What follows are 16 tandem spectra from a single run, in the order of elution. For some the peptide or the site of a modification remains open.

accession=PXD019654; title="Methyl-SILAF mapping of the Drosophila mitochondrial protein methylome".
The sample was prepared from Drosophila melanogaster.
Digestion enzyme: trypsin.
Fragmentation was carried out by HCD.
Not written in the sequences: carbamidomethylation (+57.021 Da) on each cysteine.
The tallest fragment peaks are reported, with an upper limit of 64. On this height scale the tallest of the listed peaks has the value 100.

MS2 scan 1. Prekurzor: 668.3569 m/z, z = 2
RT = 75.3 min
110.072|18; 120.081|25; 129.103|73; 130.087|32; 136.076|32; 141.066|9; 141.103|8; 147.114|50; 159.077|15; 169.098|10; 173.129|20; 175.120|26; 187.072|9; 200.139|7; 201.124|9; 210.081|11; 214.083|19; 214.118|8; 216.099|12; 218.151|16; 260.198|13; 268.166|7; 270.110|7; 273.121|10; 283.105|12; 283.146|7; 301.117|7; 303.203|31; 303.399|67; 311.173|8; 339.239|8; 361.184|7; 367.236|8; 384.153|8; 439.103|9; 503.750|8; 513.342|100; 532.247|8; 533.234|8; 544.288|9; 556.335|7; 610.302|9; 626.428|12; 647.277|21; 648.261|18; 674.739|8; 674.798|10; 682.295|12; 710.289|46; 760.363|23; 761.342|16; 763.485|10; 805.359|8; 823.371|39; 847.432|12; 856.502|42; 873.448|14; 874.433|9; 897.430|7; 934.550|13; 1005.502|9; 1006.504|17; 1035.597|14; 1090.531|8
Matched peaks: y(1) +K 147.114 | y(3) +GV 303.203 | y(5) +PI 513.342 | y(6) +I 626.428 | y(7) +H 763.485 | y(9) +GN 934.550 | y(10) +T 1035.597 | b(2) +[+27.9949]-NA 214.083 | b(3) +S 301.117 | b(7) 710.289 | b(8) +I 823.371 | b(11) +PIG 1090.531 | y(1)-H2O 129.103 | y(1)-NH3 130.087 | b(3)-H2O 283.105 | b(4)-H2O 384.153 | b(8)-H2O 805.359 | a(3) 273.121 | a(7) 682.295 | PIG internal 268.166 | PIGV internal 367.236 | imm H 110.072
Likeliest peptide: [+27.9949]-NASTGNHIPIGVK
Confidence: 0.90
Not ruled out: none in contention
Chemical formula: C57H94N18O19

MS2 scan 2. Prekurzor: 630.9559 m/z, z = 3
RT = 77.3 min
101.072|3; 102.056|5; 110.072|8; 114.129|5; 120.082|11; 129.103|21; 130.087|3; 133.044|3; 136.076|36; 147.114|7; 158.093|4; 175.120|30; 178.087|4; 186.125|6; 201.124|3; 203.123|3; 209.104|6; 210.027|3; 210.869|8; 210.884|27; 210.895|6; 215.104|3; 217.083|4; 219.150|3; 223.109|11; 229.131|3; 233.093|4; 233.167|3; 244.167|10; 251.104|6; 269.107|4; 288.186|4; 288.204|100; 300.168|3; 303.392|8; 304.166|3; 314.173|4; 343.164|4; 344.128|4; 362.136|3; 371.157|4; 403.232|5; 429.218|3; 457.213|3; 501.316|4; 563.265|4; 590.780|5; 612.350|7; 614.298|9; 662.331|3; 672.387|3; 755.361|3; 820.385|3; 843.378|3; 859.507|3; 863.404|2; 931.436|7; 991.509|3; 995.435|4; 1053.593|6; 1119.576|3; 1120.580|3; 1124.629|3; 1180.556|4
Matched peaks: y(1) +R 175.120 | y(3) +ID 403.232 | y(4) +C 563.265 | y(5) +V 662.331 | y(8) +GEM[+15.9949] 995.435 | y(10) +GK 1180.556 | y(10)++ 590.780 | y(13)++ +SEL 755.361 | y(15)++ +SE 863.404 | b(2) +YS 251.104 | y(1)-NH3 158.093 | y(8)-CH4SO 931.436 | b(2)-H2O 233.093 | b(3)-H2O 362.136 | a(2) 223.109 | imm E 102.056 | imm C(cam) 133.044 | imm Y 136.076
Likeliest peptide: YSESELGKGEM[+15.9949]VCIDR at M+2
Confidence: 0.99
Not ruled out: none in contention
Chemical formula: C77H125N21O30S2

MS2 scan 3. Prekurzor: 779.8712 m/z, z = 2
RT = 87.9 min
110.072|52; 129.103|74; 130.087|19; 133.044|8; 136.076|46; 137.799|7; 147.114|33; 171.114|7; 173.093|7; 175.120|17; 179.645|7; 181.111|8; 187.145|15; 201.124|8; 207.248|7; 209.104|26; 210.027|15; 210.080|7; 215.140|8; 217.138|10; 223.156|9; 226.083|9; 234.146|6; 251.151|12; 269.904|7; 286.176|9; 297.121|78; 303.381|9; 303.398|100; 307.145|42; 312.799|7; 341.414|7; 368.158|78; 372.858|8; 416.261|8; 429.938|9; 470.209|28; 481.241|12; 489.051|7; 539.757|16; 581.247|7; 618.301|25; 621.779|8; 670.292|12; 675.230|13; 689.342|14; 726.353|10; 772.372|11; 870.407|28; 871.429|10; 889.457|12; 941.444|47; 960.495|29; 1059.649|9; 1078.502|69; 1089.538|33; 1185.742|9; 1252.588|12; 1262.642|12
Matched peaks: y(1) +K 147.114 | y(2) +C 307.145 | y(3) +Y 470.209 | y(5) +AE 670.292 | y(7) +TV 870.407 | y(8) +A 941.444 | y(9) +H 1078.502 | y(9)++ 539.757 | b(3) +AD[-18.0106]G 226.083 | b(4) +A 297.121 | b(5) +A 368.158 | b(6) +I 481.241 | b(7) +H 618.301 | b(8) +A 689.342 | b(10) +TV 889.457 | b(11) +A 960.495 | b(12) +E 1089.538 | y(1)-H2O 129.103 | y(1)-NH3 130.087 | y(4)-H2O 581.247 | b(9)-H2O 772.372 | VA internal 171.114 | AT internal 173.093 | HA-CO internal 181.111 | TV internal 201.124 | HA internal 209.104 | IH-CO internal 223.156 | IH internal 251.151 | imm H 110.072 | imm C(cam) 133.044 | imm Y 136.076
Likeliest peptide: AD[-18.0106]GAAIHATVAEYCK
Confidence: 0.85
Not ruled out: other (0.15)
Chemical formula: C67H103N19O22S

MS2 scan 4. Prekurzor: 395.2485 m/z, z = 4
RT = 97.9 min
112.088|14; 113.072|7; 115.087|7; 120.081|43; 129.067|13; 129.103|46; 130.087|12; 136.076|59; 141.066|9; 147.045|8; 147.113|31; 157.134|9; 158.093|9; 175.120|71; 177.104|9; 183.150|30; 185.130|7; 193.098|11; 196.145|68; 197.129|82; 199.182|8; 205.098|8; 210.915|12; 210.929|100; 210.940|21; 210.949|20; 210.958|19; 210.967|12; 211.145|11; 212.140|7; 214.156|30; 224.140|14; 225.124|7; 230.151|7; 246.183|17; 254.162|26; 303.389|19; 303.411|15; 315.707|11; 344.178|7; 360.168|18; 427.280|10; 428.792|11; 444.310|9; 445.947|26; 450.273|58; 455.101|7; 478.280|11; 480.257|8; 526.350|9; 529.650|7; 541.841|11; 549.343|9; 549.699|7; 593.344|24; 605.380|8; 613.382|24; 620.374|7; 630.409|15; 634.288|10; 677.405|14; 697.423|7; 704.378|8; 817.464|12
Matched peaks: y(1) +R 175.120 | y(3) +IR 444.310 | y(5) +SV 630.409 | y(5)++ 315.707 | y(7)++ +LI 428.792 | y(9)++ +PE 541.841 | y(11)+++ +PR 445.947 | y(1)-NH3 158.093 | y(3)-NH3 427.280 | y(4)-NH3 526.350 | y(5)-NH3 613.382 | b(2)-H2O 224.140 | b(2)-NH3 225.124 | b(4)-NH3 478.280 | b(6)-NH3 704.378 | b(7)-NH3 817.464 | a(2) 214.156 | PRPE internal 480.257 | PRPEL internal 593.344 | imm R-NH3 112.088
Likeliest peptide: QLPRPELISVIRR at M+1
Confidence: 0.99
Not ruled out: none in contention
Chemical formula: C70H125N23O18

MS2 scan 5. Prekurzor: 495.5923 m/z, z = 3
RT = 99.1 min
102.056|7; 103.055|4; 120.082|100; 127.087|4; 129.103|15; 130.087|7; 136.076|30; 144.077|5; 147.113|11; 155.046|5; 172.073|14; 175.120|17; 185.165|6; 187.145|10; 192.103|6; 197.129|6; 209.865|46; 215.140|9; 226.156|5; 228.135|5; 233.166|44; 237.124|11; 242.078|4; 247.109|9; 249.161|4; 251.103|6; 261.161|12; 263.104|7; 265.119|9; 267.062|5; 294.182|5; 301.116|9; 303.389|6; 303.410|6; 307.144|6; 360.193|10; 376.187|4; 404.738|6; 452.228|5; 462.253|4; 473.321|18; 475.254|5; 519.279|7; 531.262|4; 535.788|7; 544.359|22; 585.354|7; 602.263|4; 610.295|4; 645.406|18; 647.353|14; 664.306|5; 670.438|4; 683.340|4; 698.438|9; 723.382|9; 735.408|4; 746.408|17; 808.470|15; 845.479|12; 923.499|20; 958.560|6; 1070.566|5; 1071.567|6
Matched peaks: y(1) +R 175.120 | y(4) +GLK 473.321 | y(5) +A 544.359 | y(6) +T 645.406 | y(7) +Y 808.470 | y(7)++ 404.738 | y(8) +D 923.499 | y(8)++ 462.253 | y(9) +F 1070.566 | y(9)++ 535.788 | b(2) +NG 172.073 | b(3) +E 301.116 | b(2)-NH3 155.046 | a(2) 144.077 | LF-CO internal 233.166 | YT-CO internal 237.124 | YT-H2O internal 247.109 | LF internal 261.161 | FD internal 263.104 | YT internal 265.119 | LFD internal 376.187 | imm E 102.056 | imm F 120.082 | imm Y 136.076 | y(9) isotope 1071.567
Likeliest peptide: NGELFDYTAGLKR at M+1
Confidence: 0.99
Not ruled out: none in contention
Chemical formula: C66H102N18O21

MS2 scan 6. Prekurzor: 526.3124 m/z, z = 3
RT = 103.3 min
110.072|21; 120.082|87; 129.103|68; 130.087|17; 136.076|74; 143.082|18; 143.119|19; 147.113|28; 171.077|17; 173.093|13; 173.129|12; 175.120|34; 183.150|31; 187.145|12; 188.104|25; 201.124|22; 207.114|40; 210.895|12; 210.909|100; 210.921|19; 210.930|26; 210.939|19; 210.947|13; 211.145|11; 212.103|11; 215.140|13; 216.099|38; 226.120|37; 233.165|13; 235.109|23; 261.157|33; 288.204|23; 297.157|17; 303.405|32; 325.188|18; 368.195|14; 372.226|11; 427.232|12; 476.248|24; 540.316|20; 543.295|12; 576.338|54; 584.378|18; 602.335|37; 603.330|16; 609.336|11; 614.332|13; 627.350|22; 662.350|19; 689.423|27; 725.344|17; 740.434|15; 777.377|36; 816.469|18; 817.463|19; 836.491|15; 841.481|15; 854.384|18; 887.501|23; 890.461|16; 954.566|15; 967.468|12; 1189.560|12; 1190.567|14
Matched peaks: y(1) +K 147.113 | y(2) +N 261.157 | y(5) +TTL 576.338 | y(6) +I 689.423 | y(7) +F 836.491 | b(2) +SL 201.124 | b(6) 540.316 | b(7) +S 627.350 | b(8) +I 740.434 | b(9) +F 887.501 | y(1)-H2O 129.103 | y(1)-NH3 130.087 | b(7)-H2O 609.336 | a(2) 173.129 | PGG internal 212.103 | imm F 120.082
Likeliest peptide: SLKPGGSIFITTLNK at M+1
Confidence: 0.99
Not ruled out: none in contention
Chemical formula: C72H122N18O21

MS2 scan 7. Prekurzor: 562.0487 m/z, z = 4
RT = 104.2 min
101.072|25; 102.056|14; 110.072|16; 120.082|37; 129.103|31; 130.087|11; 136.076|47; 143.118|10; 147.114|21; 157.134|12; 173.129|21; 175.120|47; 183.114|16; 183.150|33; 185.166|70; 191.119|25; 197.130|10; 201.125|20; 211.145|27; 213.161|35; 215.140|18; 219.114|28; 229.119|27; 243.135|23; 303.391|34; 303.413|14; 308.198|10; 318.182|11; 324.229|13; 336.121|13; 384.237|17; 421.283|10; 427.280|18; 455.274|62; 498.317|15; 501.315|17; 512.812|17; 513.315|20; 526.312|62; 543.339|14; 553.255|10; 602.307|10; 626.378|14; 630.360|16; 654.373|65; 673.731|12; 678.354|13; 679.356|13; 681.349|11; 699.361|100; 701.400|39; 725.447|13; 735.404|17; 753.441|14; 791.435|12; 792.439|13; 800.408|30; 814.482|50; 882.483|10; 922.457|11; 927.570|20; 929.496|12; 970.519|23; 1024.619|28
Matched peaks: y(1) +K 147.114 | y(5) 602.307 | y(6) +P 699.361 | y(7) +T 800.408 | y(9) +GL 970.519 | y(12)++ +LDY 681.349 | b(3) +RLN 384.237 | b(4) +A 455.274 | b(5) +A 526.312 | b(6) +Q 654.373 | b(7) +V 753.441 | b(8) +E 882.483 | y(1)-H2O 129.103 | y(1)-NH3 130.087 | a(4) 427.280 | a(5) 498.317 | a(6) 626.378 | a(7) 725.447 | DYG internal 336.121 | PGNFH internal 553.255 | imm Q 101.072 | imm E 102.056 | imm H 110.072 | imm F 120.082 | imm Y 136.076
Likeliest peptide: RLNAAQVELDYGLTPGNFHK at M+2
Confidence: 0.99
Not ruled out: none in contention
Chemical formula: C100H155N29O30

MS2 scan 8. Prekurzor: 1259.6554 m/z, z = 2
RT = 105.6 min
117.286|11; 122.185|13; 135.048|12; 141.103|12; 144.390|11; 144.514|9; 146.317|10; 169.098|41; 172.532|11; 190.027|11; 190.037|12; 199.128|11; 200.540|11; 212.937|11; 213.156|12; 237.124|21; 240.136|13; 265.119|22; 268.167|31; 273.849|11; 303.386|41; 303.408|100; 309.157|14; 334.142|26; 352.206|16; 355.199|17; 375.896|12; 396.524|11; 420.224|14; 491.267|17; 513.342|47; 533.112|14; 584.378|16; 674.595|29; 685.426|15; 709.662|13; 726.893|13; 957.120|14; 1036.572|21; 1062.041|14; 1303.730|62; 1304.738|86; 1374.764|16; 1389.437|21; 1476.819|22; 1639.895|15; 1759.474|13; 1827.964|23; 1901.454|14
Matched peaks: y(5) 513.342 | y(6) +A 584.378 | y(7) +T 685.426 | y(10) +STY 1036.572 | y(13) +PAV 1303.730 | y(14) +A 1374.764 | b(2) +TY 265.119 | b(3)-H2O 334.142 | a(2) 237.124 | APA internal 240.136 | PAV internal 268.167 | PAVS internal 355.199 | y(13) isotope 1304.738
Likeliest peptide: TYSAPAVSTYTAPAVSTYTAPVVAK at M+2
Confidence: 0.90
Not ruled out: none in contention
Chemical formula: C115H178N26O37

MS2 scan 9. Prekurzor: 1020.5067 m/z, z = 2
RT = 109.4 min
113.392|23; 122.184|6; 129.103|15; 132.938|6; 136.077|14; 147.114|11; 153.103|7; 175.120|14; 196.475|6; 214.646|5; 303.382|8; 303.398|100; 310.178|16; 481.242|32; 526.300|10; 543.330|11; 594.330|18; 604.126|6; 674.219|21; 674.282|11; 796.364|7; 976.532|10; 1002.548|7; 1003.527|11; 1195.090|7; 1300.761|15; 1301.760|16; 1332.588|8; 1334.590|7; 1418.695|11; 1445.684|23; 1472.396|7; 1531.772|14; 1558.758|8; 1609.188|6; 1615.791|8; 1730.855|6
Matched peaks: y(1) +K 147.114 | y(2) +Y 310.178 | y(4) +GN 481.242 | y(5) +I 594.330 | b(6) 796.364 | b(11) 1332.588 | b(12) +L 1445.684 | b(13) +I 1558.758 | b(14) +G 1615.791 | y(1)-H2O 129.103 | imm Y 136.077
Likeliest peptide: SFFREEYSTNALIGNYK at M+1
Confidence: 0.90
Not ruled out: none in contention
Chemical formula: C93H135N23O29

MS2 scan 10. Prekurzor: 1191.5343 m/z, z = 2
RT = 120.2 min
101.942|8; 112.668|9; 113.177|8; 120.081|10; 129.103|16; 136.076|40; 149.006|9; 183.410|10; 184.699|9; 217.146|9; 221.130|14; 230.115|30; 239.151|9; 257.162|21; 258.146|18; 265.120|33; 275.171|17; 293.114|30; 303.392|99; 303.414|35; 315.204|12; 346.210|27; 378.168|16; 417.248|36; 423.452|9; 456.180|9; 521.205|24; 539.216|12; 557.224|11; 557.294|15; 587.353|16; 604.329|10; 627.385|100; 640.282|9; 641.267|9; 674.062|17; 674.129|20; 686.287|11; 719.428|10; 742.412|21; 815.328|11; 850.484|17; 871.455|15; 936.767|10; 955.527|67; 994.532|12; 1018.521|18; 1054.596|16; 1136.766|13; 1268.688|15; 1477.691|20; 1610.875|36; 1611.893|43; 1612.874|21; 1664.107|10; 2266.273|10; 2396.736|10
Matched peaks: y(2) +QK 275.171 | y(3) +A 346.210 | y(4) +A 417.248 | y(6) +PL 627.385 | y(7) +D 742.412 | y(8) +E 871.455 | y(9) +F 1018.521 | y(13) 1477.691 | b(2) +EY 293.114 | b(3) +Y 456.180 | b(4) +T 557.224 | y(1)-H2O 129.103 | y(2)-H2O 257.162 | y(2)-NH3 258.146 | b(4)-H2O 539.216 | b(5)-H2O 686.287 | b(6)-H2O 815.328 | a(2) 265.120 | TFE internal 378.168 | imm F 120.081 | imm Y 136.076
Likeliest peptide: EYYTFEADESQFEDPLAAQK at M+1
Confidence: 0.99
Not ruled out: none in contention
Chemical formula: C107H149N23O39

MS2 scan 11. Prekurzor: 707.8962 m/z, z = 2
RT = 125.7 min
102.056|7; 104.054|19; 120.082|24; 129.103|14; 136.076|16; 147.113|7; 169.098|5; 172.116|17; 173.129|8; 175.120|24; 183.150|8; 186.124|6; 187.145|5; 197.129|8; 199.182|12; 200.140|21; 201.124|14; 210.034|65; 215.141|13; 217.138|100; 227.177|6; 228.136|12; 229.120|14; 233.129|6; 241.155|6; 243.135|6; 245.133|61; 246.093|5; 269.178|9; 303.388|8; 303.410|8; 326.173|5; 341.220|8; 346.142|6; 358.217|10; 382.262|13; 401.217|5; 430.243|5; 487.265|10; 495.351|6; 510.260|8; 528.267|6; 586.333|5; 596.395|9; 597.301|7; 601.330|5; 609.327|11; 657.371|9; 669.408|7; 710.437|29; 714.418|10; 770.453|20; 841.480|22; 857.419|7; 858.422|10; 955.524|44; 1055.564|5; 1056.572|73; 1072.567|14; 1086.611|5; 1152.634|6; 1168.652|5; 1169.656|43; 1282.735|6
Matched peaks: y(1) +R 175.120 | y(3) +PE 401.217 | y(5) +SL 601.330 | y(6) +L 714.418 | y(10) 1072.567 | b(2) +DL 229.120 | a(2) 201.124 | imm E 102.056
Likeliest peptide: DLLDSGVLSLPER at M+1
Confidence: 0.70
Not ruled out: other (0.30)

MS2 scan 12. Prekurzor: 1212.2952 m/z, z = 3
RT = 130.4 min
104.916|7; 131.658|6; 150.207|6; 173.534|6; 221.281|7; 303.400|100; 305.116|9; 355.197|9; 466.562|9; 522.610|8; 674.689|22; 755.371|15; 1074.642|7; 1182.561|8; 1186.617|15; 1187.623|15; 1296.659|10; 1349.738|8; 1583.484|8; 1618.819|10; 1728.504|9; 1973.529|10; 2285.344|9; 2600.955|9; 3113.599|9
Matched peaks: y(11) 1296.659 | y(22)++ 1186.617 | b(17) 1618.819 | y(10)-NH3 1182.561 | b(4)-H2O 355.197
Likeliest peptide: SITAALCSTTAGQVAVSALVNPPQPGEPSYDLYKK at M+1
Confidence: 0.60
Not ruled out: other (0.40)

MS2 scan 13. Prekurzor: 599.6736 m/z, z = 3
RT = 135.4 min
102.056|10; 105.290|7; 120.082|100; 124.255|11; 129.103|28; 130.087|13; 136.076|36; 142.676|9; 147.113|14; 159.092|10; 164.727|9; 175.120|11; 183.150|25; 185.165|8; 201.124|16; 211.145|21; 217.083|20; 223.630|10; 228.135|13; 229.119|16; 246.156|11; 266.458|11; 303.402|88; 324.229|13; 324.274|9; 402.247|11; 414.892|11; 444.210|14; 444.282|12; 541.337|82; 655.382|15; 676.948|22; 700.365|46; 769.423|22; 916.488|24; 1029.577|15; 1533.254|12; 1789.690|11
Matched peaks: y(1) +K 147.113 | y(4) +PSI 444.282 | y(5) +P 541.337 | y(6) +N 655.382 | y(7) +N 769.423 | y(8) +F 916.488 | y(9) +I 1029.577 | b(2) +TD 217.083 | b(4) +LN 444.210 | y(1)-H2O 129.103 | y(1)-NH3 130.087 | PI-CO internal 183.150 | SI internal 201.124 | PI internal 211.145 | LN internal 228.135 | DL internal 229.119 | PIL internal 324.229 | imm F 120.082
Likeliest peptide: TDLNPILIFNNPPSIK at M+1
Confidence: 0.99
Not ruled out: none in contention
Chemical formula: C83H134N20O24

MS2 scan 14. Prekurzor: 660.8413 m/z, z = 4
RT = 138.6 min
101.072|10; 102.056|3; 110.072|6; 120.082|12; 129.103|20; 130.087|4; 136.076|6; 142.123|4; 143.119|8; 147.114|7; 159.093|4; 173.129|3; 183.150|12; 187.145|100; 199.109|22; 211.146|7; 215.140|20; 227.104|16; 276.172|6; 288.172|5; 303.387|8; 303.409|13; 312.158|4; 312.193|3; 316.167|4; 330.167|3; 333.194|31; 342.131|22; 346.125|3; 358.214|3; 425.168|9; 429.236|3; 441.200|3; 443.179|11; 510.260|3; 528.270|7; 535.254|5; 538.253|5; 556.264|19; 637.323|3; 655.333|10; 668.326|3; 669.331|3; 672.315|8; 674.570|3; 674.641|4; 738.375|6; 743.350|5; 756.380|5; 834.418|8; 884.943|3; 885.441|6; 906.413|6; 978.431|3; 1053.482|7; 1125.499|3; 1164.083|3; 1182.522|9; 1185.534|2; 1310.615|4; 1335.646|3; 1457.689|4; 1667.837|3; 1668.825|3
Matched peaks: y(1) +K 147.114 | y(2) +W 333.194 | y(4) +SD 535.254 | y(5) +H 672.315 | y(6) +A 743.350 | y(7) +Y 906.413 | y(8) +F 1053.482 | y(9) +E 1182.522 | y(10) +K 1310.615 | y(11) +F 1457.689 | y(13) +PI 1667.837 | y(13)++ 834.418 | y(14)++ +T 884.943 | b(2) +TL 215.140 | b(3) +P 312.193 | b(5) +ED 556.264 | y(1)-H2O 129.103 | y(1)-NH3 130.087 | y(2)-NH3 316.167 | b(5)-H2O 538.253 | a(2) 187.145 | a(5) 528.270 | LP-CO internal 183.150 | TP internal 199.109 | LP internal 211.146 | PE internal 227.104 | FK internal 276.172 | DTL-H2O internal 312.158 | DTL internal 330.167 | PED internal 342.131 | EDT internal 346.125 | PIF internal 358.214 | DTLV internal 429.236 | PEDT internal 443.179 | PEDTLV internal 655.333 | imm E 102.056 | imm H 110.072 | imm F 120.082 | imm Y 136.076 | imm W 159.093 | y(14)++ isotope 885.441
Likeliest peptide: TLPEDTLVTPIFKEFYAHSDWK at M+3
Confidence: 0.95
Not ruled out: none in contention
Chemical formula: C125H181N27O36

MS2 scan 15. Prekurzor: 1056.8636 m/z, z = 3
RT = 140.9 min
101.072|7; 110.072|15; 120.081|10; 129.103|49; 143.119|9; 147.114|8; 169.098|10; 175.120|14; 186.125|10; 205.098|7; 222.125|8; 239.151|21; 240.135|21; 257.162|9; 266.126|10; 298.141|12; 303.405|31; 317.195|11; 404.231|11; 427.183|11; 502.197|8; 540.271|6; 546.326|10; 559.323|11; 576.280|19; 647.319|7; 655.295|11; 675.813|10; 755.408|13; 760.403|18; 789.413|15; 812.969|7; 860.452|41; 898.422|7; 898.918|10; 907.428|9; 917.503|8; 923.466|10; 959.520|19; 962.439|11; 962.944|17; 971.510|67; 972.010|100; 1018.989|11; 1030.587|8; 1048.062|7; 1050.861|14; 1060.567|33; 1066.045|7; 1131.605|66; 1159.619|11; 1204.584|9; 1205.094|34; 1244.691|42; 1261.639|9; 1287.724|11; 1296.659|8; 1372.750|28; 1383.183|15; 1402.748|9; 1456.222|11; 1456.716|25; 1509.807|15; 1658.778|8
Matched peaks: y(1) +R 175.120 | y(3) +AA 317.195 | y(5) +IE 559.323 | y(7) +TE 789.413 | y(8) +A 860.452 | y(9) +V 959.520 | y(10) +T 1060.567 | y(11) +A 1131.605 | y(12) +I 1244.691 | y(13) +Q 1372.750 | y(14) +H 1509.807 | y(14)++ 755.408 | y(19)++ 1066.045 | y(21)++ +YN 1204.584 | y(23)++ +AI 1296.659 | y(26)++ +FGD 1456.222 | b(2) +KQ 257.162 | b(3) +F 404.231 | b(5) +GD 576.280 | b(6) +A 647.319 | b(7) +I 760.403 | b(8) +Y 923.466 | b(14) 1658.778 | b(15)++ +H 898.422 | b(17)++ +QI 1018.989 | b(2)-H2O 239.151 | b(2)-NH3 240.135 | b(4)-H2O++ 222.125 | p-NH3+++ 1050.861 | FG internal 205.098 | QH internal 266.126 | imm Q 101.072 | imm H 110.072 | imm F 120.081 | b(15)++ isotope 898.918 | y(21)++ isotope 1205.094 | y(26)++ isotope 1456.716
Likeliest peptide: KQFGDAIYNFQSMQHQIATVATEIEAAR at M+1
Confidence: 0.98
Not ruled out: none in contention
Chemical formula: C139H215N39O44S

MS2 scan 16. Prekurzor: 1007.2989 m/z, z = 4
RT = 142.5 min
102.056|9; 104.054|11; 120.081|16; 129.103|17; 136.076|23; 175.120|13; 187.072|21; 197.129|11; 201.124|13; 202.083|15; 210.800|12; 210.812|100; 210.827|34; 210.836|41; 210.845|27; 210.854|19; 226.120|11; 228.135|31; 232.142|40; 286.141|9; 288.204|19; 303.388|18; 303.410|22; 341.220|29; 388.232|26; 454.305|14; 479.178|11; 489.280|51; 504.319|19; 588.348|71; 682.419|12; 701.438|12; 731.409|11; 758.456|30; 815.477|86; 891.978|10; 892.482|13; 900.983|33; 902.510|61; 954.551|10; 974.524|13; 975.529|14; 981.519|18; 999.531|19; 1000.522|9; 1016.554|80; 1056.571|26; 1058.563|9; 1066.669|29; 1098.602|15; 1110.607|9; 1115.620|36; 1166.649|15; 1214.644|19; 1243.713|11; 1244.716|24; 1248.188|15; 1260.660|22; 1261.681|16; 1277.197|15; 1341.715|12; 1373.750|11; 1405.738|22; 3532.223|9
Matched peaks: y(1) +R 175.120 | y(2) +G 232.142 | y(4) +GV 388.232 | y(5) +T 489.280 | y(6) +V 588.348 | y(7) +I 701.438 | y(8) +G 758.456 | y(9) +G 815.477 | y(10) +S 902.510 | y(11) +N 1016.554 | y(12) +V 1115.620 | b(2) +IN 228.135 | b(3) +L 341.220 | b(4) +L 454.305 | b(6) +LD 682.419 | b(22)++ 1166.649 | b(23)++ +Y 1248.188 | b(26)++ +GEE 1405.738 | y(11)-NH3 999.531 | y(12)-NH3 1098.602 | GE internal 187.072 | LS internal 201.124 | NS internal 202.083 | YGEE internal 479.178 | imm E 102.056 | imm F 120.081 | imm Y 136.076
Likeliest peptide: INLLLDKGSPFLELSALAGHELYGEEVVNSGGIVTGVGR at M+2
Confidence: 0.99
Not ruled out: none in contention
Chemical formula: C180H291N47O57